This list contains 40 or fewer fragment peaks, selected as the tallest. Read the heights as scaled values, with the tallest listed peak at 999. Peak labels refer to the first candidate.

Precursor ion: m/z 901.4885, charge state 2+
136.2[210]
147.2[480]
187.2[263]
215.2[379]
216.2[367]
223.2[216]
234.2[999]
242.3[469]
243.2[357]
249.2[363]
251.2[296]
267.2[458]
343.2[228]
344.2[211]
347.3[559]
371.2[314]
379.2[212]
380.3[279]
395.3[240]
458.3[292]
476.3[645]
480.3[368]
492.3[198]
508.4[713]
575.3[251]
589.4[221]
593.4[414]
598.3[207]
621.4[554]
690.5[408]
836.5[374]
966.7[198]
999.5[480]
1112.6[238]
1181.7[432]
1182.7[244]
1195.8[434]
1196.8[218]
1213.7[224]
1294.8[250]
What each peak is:
y1 +K	147.2
y2 +S	234.2
y3 +L	347.3
y4 +E	476.3
y5 +I	589.4
y6 +T	690.5
y8 +YL	966.7
y10 +SQ	1181.7
y11 +L	1294.8
b2 +IQ	242.3
b3 +E	371.2
b4 +H	508.4
b5 +L	621.4
b7 +SQ	836.5
b8 +Y	999.5
b9 +L	1112.6
b10 +T	1213.7
y4-H2O	458.3
a3	343.2
a4	480.3
a5	593.4
imm. Y	136.2
y10 isotope	1182.7
Interpretation: IQEHLSQYLTIELSK [99%]
PTMs: none | Theoretical neutral mass: 1800.9622 Da | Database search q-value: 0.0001 | Measured neutral mass: 1800.962 Da

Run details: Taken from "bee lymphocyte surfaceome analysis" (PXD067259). Source organism: Apis mellifera. Sample conditions: material: hemocytes; extract: cell-surface tryptic shaving peptides. Digest: trypsin. Which instrument and fragmentation? Orbitrap Exploris 240 and HCD. Fragment tolerance: 0.5 m/z.